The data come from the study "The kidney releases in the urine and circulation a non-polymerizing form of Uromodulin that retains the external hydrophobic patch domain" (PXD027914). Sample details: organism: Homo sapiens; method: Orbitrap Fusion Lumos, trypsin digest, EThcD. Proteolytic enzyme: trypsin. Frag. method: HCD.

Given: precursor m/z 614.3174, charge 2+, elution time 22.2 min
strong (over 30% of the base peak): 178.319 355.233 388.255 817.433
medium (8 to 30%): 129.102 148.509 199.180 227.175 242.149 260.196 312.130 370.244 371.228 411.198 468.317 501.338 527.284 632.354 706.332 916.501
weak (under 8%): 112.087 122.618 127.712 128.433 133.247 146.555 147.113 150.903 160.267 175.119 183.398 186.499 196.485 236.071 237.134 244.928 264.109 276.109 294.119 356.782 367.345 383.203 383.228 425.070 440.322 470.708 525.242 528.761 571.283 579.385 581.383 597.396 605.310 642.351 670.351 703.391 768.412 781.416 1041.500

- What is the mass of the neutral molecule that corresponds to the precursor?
  The calculation (m/z − 1.00728) × 2 returns 1226.620 Da.

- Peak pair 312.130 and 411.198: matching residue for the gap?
  A difference of 99.068 is observed; it matches valine (V), residue mass 99.068.

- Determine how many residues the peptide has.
  It has 12 residues.

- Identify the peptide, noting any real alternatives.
  * SSHVNAGGMVLR (confidence 99%)

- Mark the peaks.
  112.087: imm(R-NH3), 175.119: y1, 294.119: b3-H2O, 312.130: b3, 370.244: y3-NH3, 383.203: a4, 411.198: b4, 525.242: b5, 527.284: y10 2+, 605.310: parent-H2O 2+, 632.354: y6, 703.391: y7, 817.433: y8, 916.501: y9

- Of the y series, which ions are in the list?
  y1, y6, y7, y8, y9 and y10.